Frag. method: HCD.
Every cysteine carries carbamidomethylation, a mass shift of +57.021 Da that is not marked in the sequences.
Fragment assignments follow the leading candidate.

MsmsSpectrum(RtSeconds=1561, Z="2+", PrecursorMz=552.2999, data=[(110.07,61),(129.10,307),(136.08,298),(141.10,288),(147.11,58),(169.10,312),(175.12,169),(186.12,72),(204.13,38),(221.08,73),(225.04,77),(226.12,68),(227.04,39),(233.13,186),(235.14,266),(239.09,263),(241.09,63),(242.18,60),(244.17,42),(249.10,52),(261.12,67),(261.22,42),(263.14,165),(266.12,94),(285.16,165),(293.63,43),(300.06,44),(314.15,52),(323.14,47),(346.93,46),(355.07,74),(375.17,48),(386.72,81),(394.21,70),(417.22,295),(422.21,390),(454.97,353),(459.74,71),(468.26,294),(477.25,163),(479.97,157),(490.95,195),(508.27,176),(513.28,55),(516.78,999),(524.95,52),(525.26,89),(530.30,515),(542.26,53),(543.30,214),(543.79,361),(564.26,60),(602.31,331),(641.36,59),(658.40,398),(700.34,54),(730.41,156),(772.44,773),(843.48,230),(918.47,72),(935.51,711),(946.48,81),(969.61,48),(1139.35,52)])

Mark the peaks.
175.12: y1 +R
417.22: y3 +NQ
530.30: y4 +I
658.40: y5 +K
772.44: y6 +N
386.72: y6(2+)
935.51: y7 +Y
468.26: y7(2+)
516.78: y8(2+) +P
169.10: b2 +AP
513.28: y4-NH3
918.47: y7-NH3
459.74: y7-NH3(2+)
508.27: y8-NH3(2+)
314.15: b3-H2O
141.10: a2
543.30: precursor-H2O(2+)
543.79: precursor-NH3(2+)
233.13: int. PY-CO
242.18: int. KI
261.12: int. PY
375.17: int. PYN
136.08: Y immonium

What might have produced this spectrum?
APYNKINQR (prob. 0.99)

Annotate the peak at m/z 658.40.
The peak at m/z 658.40 is assigned to y5, which represents the last 5 residues (KINQR), charge 1+.

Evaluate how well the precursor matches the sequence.
That is an error of -2.8 ppm, since the calculated m/z is 552.3014.